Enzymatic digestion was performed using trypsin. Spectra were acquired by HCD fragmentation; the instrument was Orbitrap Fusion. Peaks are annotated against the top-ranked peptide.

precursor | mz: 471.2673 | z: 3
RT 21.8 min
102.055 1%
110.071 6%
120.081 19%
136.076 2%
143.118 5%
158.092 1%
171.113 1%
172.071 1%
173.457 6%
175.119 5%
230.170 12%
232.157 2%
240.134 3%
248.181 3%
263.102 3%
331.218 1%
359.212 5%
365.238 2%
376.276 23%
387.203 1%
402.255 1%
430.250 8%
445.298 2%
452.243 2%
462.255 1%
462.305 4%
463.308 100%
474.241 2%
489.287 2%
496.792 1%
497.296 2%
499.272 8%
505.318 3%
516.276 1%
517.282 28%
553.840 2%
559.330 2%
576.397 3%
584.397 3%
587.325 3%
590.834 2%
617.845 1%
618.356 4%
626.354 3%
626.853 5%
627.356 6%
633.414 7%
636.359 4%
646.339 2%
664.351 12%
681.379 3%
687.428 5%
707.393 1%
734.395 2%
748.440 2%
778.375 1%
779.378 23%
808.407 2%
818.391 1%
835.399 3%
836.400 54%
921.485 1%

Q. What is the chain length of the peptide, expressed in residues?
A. It has 9 residues.

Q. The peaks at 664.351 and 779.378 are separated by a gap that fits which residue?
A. The step is 115.027; aspartate (D) has residue mass 115.027 and matches it.

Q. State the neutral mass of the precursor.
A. The expression (m/z − 1.00728) × 3 evaluates to 1410.780 Da.

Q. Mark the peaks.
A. 463.31 y2 | 836.40 b6 | 517.28 b3 | 376.28 y1 | 779.38 b5 | 120.08 imm(F) | 230.17 intact tag | 664.35 b4 | 430.25 b2 | 499.27 b3-H2O | 633.41 y4 | 143.12 internal GI-CO | 359.21 b1 | 636.36 a4 | 576.40 y3 | 263.10 internal FD | 489.29 a3 | 646.34 b4-H2O | 748.44 y5 | 232.16 y2²⁺ | 808.41 a6 | 445.30 y2-H2O | 818.39 b6-H2O | 331.22 a1 | 171.11 internal GI | 402.26 a2 | 102.06 imm(E)

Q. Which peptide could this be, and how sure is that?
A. (tmt)-EASFDGISK(tmt) (0.99)

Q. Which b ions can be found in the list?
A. b1, b2, b3, b4, b5 and b6.

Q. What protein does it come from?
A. Xaa-Pro dipeptidase (PEPD, P12955), residues 160 to 168.

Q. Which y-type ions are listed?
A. y1, y2, y3, y4 and y5.

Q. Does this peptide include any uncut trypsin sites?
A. The peptide contains none.